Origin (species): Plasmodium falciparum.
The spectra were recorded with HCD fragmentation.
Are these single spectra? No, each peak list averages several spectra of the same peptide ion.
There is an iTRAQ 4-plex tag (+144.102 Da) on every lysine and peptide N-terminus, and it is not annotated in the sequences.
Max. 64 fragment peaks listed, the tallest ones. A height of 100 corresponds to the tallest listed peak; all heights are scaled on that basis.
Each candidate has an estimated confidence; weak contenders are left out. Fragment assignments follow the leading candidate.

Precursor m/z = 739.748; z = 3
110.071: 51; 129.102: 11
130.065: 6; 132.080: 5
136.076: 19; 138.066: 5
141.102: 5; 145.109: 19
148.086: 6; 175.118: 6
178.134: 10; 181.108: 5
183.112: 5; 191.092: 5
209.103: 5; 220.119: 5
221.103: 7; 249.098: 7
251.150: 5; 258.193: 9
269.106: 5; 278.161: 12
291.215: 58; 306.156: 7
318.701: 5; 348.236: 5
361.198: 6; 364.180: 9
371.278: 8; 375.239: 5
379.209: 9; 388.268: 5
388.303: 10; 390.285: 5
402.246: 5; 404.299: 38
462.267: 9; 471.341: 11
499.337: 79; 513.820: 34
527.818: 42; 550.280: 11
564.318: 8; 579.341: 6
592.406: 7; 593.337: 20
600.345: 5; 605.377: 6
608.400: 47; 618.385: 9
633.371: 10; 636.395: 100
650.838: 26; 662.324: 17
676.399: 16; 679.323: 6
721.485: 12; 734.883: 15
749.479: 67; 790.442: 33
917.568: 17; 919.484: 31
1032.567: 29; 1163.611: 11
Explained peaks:
175.12: y1 +R
375.24: y3 +SI
462.27: y4 +S
676.40: y6 +IT
790.44: y7 +N
919.48: y8 +E
1032.57: y9 +L
1163.61: y10 +M
650.84: y11^2 +H
734.88: y13^2 +PA
258.19: b1 +L
371.28: b2 +L
499.34: b3 +Q
636.40: b4 +H
318.70: b4^2
749.48: b5 +I
917.57: b7 +PA
527.82: b8^2 +H
593.34: b9^2 +M
618.39: b4-H2O
471.34: a3
608.40: a4
721.49: a5
181.11: AH-CO internal
209.10: AH internal
251.15: HI internal
269.11: HM internal
306.16: PAH internal
379.21: LQH internal
550.28: PAHML internal
679.32: PAHMLE internal
110.07: Imm-H
145.11: whole tag
Match: LLQHIPAHMLENITSSIR, 99%
Modified residues: only the fixed ones | Calculated monoisotopic mass: 2216.2221 Da | Bonds covered: 14 of 17